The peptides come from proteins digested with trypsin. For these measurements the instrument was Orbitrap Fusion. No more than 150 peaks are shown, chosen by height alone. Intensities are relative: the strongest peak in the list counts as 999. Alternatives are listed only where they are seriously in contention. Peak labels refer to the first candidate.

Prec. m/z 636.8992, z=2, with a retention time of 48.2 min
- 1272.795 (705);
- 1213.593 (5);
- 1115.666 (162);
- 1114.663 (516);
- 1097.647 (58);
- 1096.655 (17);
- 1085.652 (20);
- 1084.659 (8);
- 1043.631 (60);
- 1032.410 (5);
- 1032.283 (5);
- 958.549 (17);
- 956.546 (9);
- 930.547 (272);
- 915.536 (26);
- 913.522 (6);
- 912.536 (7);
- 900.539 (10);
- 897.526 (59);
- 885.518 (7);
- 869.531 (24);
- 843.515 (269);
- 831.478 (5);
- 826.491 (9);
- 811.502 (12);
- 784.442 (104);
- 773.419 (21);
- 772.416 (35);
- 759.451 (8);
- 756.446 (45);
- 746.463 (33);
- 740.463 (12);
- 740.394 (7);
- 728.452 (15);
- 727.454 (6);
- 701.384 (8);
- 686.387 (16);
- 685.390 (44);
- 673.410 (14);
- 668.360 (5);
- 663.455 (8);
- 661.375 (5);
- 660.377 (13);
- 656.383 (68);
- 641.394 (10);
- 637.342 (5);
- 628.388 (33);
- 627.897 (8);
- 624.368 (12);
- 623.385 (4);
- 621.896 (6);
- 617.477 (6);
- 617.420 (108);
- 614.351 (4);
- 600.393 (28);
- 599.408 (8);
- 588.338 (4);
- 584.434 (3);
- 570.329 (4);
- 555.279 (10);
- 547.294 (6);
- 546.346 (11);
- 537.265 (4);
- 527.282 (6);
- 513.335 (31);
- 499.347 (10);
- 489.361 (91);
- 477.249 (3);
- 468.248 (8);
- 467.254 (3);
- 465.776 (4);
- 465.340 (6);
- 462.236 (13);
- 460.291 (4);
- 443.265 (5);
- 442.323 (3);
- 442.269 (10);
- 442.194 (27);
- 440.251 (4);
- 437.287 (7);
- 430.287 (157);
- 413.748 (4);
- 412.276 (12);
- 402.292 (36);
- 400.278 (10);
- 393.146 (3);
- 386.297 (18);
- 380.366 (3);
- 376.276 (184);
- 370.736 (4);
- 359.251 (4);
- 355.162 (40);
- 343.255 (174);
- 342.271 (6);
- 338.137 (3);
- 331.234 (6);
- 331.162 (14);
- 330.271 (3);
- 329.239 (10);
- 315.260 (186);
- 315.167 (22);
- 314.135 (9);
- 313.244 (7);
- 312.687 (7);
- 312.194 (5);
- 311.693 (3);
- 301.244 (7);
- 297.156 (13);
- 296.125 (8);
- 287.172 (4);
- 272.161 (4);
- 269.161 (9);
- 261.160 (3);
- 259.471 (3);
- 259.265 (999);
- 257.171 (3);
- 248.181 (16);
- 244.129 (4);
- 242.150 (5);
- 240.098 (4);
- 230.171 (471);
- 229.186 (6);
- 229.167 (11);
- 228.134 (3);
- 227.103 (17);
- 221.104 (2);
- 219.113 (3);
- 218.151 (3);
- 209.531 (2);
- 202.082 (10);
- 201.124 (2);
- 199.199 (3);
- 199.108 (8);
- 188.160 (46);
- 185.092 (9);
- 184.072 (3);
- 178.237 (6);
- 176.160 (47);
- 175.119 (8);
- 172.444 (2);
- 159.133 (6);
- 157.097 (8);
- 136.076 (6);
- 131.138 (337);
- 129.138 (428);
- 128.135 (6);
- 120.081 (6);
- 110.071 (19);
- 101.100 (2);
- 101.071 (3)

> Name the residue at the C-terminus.
Lysine (K).

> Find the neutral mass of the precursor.
In daltons, 1271.784, from (m/z − 1.00728) × 2.

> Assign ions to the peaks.
- 101.071: imm(Q)
- 128.135: tag reporter
- 129.138: tag reporter
- 131.138: tag reporter
- 230.171: whole tag
- 296.125: internal SPE-H2O
- 314.135: internal SPE
- 315.260: a1
- 343.255: b1
- 355.162: internal PEQ
- 359.251: y1-NH3
- 376.276: y1
- 402.292: a2
- 412.276: b2-H2O
- 413.748: y5-NH3 2+
- 430.287: b2
- 442.194: internal SPEQ
- 465.776: y6 2+
- 468.248: internal PEQL
- 489.361: y2
- 499.347: a3
- 599.408: y3-H2O
- 600.393: y3-NH3
- 617.420: y3
- 627.897: precursor-H2O 2+
- 628.388: precursor-NH3 2+
- 656.383: b4
- 728.452: y4-H2O
- 746.463: y4
- 756.446: a5
- 784.442: b5
- 826.491: y5-NH3
- 843.515: y5
- 869.531: a6
- 897.526: b6
- 912.536: y6-H2O
- 913.522: y6-NH3
- 930.547: y6
- 1272.795: precursor

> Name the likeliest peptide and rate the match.
(tmt)-ISPEQLK(tmt)
Reliability: fairly high
Competing matches: nothing close

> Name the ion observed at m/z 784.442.
Identity of m/z 784.442: b5 - the first 5 residues (ISPEQ), charge 1+.

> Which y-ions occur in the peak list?
y1, y2, y3, y4, y5 and y6.

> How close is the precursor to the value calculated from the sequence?
The error is -1.3 ppm relative to the theoretical m/z of 636.9000.